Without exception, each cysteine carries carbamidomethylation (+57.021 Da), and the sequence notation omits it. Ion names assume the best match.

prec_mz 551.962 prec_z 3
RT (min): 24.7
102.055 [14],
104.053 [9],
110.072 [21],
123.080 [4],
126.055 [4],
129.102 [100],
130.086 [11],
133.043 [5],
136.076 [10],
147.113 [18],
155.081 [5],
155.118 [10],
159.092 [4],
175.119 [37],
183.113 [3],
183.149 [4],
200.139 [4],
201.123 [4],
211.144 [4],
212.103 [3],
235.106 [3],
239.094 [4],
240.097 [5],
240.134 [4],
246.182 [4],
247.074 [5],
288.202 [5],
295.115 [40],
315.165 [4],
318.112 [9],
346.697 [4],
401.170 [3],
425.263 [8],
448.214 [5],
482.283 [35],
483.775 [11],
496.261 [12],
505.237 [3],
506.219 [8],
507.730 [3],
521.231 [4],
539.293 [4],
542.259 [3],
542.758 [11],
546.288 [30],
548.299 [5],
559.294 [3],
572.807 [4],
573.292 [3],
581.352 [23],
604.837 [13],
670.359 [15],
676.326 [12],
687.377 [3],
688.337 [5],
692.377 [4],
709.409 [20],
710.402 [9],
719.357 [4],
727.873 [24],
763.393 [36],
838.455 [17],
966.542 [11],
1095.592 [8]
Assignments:
  175.119 y1
  288.202 y2
  425.263 y3
  482.283 y4
  581.352 y5
  709.409 y6
  838.455 y7
  966.542 y8
  483.775 y8^2
  1095.592 y9
  548.299 y9^2
  604.837 y10^2
  670.359 y11^2
  727.873 y12^2
  763.393 y13^2
  200.139 b2
  315.165 b3
  559.294 b5
  688.337 b6
  692.377 y6-NH3
  346.697 y6-NH3^2
  539.293 y9-H2O^2
  719.357 y12-NH3^2
  183.113 b2-NH3
  542.259 b5-NH3
  546.288 precursor-NH3^3
  247.074 internal DM
  318.112 internal ADM
  102.055 E immonium
  104.053 M immonium
  110.072 H immonium
First choice: KADMLEKEQVGHIR - 99%
Modifications: none; Theoretical neutral mass: 1652.8668 Da; Intensity explained: 55%; Cleavages seen: 13 of 13; Source protein: Serine/threonine-protein kinase 38 (STK38, Q15208); Position in protein: 122-135; Neutral mass: 1652.864 Da; Order not fixed by the main ion series: none

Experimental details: Sample: Homo sapiens. The study examines how the apoptosis signal-regulating kinase (ASK1, ASK2, ASK3) signalosome assembles and what its stoichiometry is in human cells under stress from the lipid electrophile 4-hydroxynonenal (HNE). Tagged and endogenous ASK proteins were immunoprecipitated from cells treated with HNE or ethanol vehicle, with control pull-downs and ASK1 siRNA knockdown, then analysed by targeted mass spectrometry with calibration curves. Complexes were also separated by size exclusion chromatography. Conditions of this sample: tag: FLAG. Digestion was done with trypsin. Fragmented by HCD.